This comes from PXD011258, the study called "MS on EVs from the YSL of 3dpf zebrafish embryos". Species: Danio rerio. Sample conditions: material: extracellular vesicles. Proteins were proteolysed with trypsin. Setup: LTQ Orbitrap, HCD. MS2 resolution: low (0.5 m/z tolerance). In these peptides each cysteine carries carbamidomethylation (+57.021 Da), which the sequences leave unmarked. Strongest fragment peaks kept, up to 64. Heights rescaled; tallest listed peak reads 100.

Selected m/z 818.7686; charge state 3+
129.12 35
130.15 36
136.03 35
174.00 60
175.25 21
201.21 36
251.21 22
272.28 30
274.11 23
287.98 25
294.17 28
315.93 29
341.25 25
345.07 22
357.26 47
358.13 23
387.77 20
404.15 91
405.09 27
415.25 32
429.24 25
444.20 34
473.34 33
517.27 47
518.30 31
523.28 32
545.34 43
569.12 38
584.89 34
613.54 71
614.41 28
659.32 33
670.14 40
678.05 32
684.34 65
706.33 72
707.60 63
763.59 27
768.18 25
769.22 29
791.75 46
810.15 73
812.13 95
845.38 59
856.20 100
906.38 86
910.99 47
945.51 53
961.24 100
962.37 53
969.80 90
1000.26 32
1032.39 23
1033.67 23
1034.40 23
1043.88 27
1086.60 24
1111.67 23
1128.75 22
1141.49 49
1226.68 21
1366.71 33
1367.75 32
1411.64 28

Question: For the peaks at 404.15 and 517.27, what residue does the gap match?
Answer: Measured gap 113.12 versus residue mass 113.08: a match to leucine or isoleucine (L/I).

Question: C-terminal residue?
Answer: Arginine (R).

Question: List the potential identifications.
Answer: [+42.0106]-MDDIQVESKPLIVDKDLQGLR - 99%

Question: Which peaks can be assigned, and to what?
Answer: 174.00 b(1), 287.98 y(2), 294.17 y(5)++, 345.07 y(3), 404.15 b(3), 405.09 b(3) isotope, 415.25 y(7)++, 473.34 y(4), 517.27 b(4), 706.33 b(12)++, 791.75 y(14)++, 856.20 y(15)++, 969.80 y(17)++, 1043.88 y(9), 1141.49 y(20)++, 1366.71 y(12), 1367.75 y(12) isotope, 1411.64 b(12)

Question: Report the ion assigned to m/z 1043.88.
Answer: You are looking at y(9) at m/z 1043.88, which corresponds to the last 9 residues (VDKDLQGLR), charge 1+.

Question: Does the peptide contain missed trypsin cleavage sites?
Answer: 1; cleavage was missed after K15.